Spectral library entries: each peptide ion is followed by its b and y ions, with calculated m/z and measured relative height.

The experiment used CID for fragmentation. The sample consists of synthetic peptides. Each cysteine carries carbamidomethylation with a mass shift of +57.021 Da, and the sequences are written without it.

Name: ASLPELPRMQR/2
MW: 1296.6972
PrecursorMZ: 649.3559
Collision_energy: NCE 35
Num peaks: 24
272.160 17 b3
303.178 43 y2
344.190 37 y5++
369.213 29 b4
400.732 999 y6++
432.751 90 b8++
434.218 158 y3
465.253 20 y7++
498.256 65 b5
498.271 65 b9++
513.779 897 y8++
570.321 218 y9++
590.319 82 y4
611.340 114 b6
613.837 109 y10++
687.372 249 y5
708.393 7 b7
800.456 115 y6
864.494 106 b8
929.499 42 y7
995.534 32 b9
1026.551 247 y8
1123.593 389 b10
1139.635 5 y9

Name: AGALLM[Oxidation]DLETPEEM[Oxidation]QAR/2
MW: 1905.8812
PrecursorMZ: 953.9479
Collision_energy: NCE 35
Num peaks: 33
313.187 12 b4
374.215 20 y3
426.271 28 b5
489.221 12 y8++
521.250 50 y4
573.307 49 b6
610.285 1 y10++
650.293 56 y5
688.333 63 b7
741.316 2 y12++
779.335 20 y6
797.858 20 y13++
801.417 101 b8
854.400 19 y14++
876.388 999 y7
889.919 29 y15++
918.429 23 y16++
930.460 276 b9
977.436 580 y8
1031.508 322 b10
1106.478 277 y9
1128.561 4 b11
1219.562 95 y10
1257.603 29 b12
1334.589 122 y11
1386.646 26 b13
1481.625 100 y12
1533.681 12 b14
1594.709 21 y13
1661.740 8 b15
1707.793 1 y14
1732.777 22 b16
1778.830 1 y15

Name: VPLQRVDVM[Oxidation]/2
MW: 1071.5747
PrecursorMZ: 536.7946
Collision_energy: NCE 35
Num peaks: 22
166.053 47 y1
197.128 27 b2
265.122 64 y2
310.213 16 b3
318.163 1 y5++
347.224 1 b6++
380.149 18 y3
382.192 6 y6++
404.737 44 b7++
438.271 61 b4
438.734 61 y7++
454.272 28 b8++
479.217 16 y4
487.260 999 y8++
594.372 35 b5
635.318 66 y5
693.441 48 b6
763.377 108 y6
808.468 135 b7
876.461 141 y7
907.536 116 b8
973.514 37 y8

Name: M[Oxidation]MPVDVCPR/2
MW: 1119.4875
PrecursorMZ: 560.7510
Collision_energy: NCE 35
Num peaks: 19
175.119 4 y1
266.139 1 y4++
272.172 27 y2
279.083 180 b2
373.187 2 y6++
376.136 10 b3
421.713 315 y7++
432.202 102 y3
475.204 33 b4
487.233 13 y8++
531.271 76 y4
590.231 45 b5
646.298 88 y5
689.300 65 b6
745.366 29 y6
842.419 999 y7
849.330 24 b7
946.383 5 b8
973.459 14 y8

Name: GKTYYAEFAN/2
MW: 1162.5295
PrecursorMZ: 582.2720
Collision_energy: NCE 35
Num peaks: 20
186.124 51 b2
204.098 93 y2
287.171 20 b3
307.153 1 b5++
342.671 2 b6++
351.166 307 y3
407.193 4 b7++
450.235 242 b4
480.209 430 y4
516.245 175 b9++
551.246 514 y5
553.761 29 y9++
613.298 533 b5
684.335 610 b6
714.309 301 y6
813.378 627 b7
877.373 59 y7
960.446 378 b8
978.420 126 y8
1031.483 999 b9

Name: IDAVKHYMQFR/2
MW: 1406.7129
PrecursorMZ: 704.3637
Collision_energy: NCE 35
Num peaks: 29
229.118 74 b2
264.163 1 b5++
300.155 154 b3
322.187 18 y2
332.692 1 b6++
399.224 90 b4
414.224 5 b7++
441.208 104 y6++
450.246 35 y3
479.744 4 b8++
505.255 112 y7++
527.319 21 b5
543.774 6 b9++
554.790 85 y8++
581.286 148 y4
590.308 632 y9++
617.308 6 b10++
647.822 125 y10++
664.378 42 b6
744.350 353 y5
827.441 59 b7
881.409 999 y6
958.482 32 b8
1009.504 246 y7
1086.540 21 b9
1108.572 15 y8
1179.609 12 y9
1233.609 21 b10
1294.636 2 y10

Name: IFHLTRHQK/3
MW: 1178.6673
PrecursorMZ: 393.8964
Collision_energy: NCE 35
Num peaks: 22
138.089 1 y2++
147.113 14 y1
261.160 80 b2
275.171 11 y2
306.679 3 b5++
335.193 29 y5++
384.729 55 b6++
391.735 1 y6++
398.219 12 b3
412.230 12 y3
453.259 28 b7++
460.265 999 y7++
511.303 14 b4
517.288 56 b8++
533.799 541 y8++
568.331 4 y4
612.350 2 b5
669.379 16 y5
768.452 3 b6
782.463 8 y6
905.510 3 b7
919.522 1 y7

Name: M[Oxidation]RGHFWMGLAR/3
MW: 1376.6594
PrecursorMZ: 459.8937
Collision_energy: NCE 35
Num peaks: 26
175.119 50 y1
180.124 1 y3++
246.156 58 y2
249.616 38 b4++
274.155 17 y5++
304.144 9 b2
323.150 126 b5++
359.240 43 y3
361.165 7 b3
367.194 50 y6++
416.190 999 b6++
416.262 999 y4
440.729 196 y7++
481.710 238 b7++
498.224 389 b4
510.221 50 b8++
537.769 15 y9++
547.302 611 y5
566.763 30 b9++
602.281 32 b10++
615.819 7 y10++
645.293 164 b5
733.381 228 y6
831.372 14 b6
880.450 21 y7
1019.434 1 b8